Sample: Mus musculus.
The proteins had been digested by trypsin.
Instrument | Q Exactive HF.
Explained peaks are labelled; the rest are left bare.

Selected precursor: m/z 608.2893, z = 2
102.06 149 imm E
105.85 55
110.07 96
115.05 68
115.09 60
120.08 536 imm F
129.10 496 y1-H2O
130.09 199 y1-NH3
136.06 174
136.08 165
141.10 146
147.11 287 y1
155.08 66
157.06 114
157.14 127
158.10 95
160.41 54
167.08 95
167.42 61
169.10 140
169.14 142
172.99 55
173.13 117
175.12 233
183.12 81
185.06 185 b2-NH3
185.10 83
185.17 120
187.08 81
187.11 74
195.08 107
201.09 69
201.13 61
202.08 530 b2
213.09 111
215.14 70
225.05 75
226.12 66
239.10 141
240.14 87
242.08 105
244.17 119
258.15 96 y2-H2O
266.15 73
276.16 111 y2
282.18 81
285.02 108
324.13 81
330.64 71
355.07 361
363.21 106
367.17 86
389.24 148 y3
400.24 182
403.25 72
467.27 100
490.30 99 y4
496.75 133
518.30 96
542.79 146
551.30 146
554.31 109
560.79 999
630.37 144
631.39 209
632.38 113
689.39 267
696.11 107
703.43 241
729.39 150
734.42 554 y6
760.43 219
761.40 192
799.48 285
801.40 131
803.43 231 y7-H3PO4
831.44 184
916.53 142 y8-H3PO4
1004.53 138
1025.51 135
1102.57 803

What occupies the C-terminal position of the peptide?
K, lysine.

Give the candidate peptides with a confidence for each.
1. SNIS[+79.9663]PFTLEK: near certain

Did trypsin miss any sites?
No site was missed.